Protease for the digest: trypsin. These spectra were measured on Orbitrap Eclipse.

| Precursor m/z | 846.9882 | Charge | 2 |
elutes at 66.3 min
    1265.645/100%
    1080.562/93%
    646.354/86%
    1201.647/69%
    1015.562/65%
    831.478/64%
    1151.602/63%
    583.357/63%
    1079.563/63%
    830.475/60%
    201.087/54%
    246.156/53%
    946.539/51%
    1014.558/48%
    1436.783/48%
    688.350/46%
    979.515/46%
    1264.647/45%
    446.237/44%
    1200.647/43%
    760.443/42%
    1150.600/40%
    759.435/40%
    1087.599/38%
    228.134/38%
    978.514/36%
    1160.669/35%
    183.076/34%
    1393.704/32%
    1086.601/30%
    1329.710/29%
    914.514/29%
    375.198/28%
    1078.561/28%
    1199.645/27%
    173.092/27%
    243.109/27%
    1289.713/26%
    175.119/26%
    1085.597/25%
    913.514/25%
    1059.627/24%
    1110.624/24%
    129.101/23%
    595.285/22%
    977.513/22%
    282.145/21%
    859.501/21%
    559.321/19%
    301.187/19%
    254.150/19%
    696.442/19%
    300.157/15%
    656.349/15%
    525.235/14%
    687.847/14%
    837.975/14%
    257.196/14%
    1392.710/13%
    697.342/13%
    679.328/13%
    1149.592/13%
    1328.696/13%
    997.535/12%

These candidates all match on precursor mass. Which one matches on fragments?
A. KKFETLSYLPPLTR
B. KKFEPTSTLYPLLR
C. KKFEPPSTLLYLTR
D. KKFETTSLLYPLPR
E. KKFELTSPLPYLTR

A: KKFETLSYLPPLTR. Compare the matched b and y ions: 12 for A, 5 for B, 5 for C, 6 for D and 7 for E.

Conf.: 0.99
Annotation: {"y1": 175.119, "y5": 583.357, "y6": 696.442, "y7": 859.501, "y8": 946.539, "y9": 1059.627, "y10": 1160.669, "y11": 1289.713, "y12": 1436.783, "b2": 257.196, "b8": 997.535, "b9": 1110.624, "b8-H2O": 979.515, "p-H2O²⁺": 837.975}
Likely also present: EAVQNATM[Oxidation]ALSLAEAR/2 at m/z 845.93, with b2 201.087, y2 246.156, b3 300.157, y3 375.198, y4 446.237, y5 559.321, y6 646.354, y7 759.435, y8 830.475, y9 977.513, y10 1078.561, y11 1149.592